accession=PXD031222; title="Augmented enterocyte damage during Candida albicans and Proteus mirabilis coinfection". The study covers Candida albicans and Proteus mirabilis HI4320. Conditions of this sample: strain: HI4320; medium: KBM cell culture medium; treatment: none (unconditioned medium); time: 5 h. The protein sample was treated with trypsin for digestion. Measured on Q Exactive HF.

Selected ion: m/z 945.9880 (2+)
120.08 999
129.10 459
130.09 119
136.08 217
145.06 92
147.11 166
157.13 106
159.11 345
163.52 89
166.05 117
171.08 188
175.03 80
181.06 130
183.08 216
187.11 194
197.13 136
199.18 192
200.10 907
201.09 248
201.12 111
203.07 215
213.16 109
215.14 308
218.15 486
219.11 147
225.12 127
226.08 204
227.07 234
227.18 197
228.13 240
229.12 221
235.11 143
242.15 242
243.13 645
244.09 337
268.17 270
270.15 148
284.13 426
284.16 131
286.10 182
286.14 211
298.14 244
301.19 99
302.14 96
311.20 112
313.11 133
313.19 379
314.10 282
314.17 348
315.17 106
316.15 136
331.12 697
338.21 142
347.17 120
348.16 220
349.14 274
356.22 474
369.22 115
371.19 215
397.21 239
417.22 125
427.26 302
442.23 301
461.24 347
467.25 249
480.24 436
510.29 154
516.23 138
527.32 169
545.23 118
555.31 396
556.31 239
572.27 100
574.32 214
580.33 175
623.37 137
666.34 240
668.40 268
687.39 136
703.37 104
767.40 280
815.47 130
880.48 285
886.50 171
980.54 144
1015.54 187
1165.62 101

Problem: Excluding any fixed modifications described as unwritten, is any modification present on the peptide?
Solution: No.

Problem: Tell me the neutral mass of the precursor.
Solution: The expression (m/z − 1.00728) × 2 evaluates to 1889.961 Da.

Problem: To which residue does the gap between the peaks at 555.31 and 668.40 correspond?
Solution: The gap amounts to 113.09; the matching residue is leucine or isoleucine (L/I) at residue mass 113.08.

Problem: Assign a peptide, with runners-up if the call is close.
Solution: AQLELLFAELIDSVQDS
Certainty: very strong
Close rivals: n/a

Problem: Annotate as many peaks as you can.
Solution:
y3 349.14
b2 200.10
b3 313.19
b4 442.23
b5 555.31
b6 668.40
b7 815.47
b8 886.50
b9 1015.54
y2-H2O 203.07
y3-H2O 331.12
b2-NH3 183.08
a5 527.32
IDS-H2O internal 298.14
DSV internal 302.14
AEL internal 314.17
SVQ internal 315.17
IDS internal 316.15
LEL-H2O internal 338.21
FAE internal 348.16
LEL internal 356.22
QLE internal 371.19
AELI internal 427.26
LFAE internal 461.24
immonium F 120.08
Further peaks fit a co-eluting peptide: GVLGYTEDAVVSTDFNGEVLTSVFDAK (3+, m/z 945.13): y1 147.11, y2 218.15, y4 480.24, y6 666.34, y7 767.40, y8 880.48